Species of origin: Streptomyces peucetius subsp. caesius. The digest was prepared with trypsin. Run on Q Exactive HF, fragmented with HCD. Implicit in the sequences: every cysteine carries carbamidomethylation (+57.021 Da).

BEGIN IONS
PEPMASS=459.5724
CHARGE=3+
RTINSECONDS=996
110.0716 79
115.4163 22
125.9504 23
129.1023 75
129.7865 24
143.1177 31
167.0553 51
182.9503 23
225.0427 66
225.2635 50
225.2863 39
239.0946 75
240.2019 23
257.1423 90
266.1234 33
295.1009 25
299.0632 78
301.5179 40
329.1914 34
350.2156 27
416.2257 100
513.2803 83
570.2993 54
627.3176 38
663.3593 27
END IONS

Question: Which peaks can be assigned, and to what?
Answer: 416.2257: y4; 257.1423: y5^2; 513.2803: y5; 110.0716: H immonium; 570.2993: y6; 627.3176: y7; 329.1914: y3; 266.1234: internal HQ; 663.3593: b6; 350.2156: b3

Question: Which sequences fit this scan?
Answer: VIHQANSGGPSGPR [high, 99%]

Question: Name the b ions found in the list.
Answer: b3 and b6.

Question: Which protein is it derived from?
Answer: Glycosyltransferase (OGH68_11780, A0ABY6I533), residues 70 to 83.

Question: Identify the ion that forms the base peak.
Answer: m/z 416.2257: y4, the last 4 residues (SGPR), charge 1+.

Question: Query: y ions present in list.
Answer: y3, y4, y5, y6 and y7.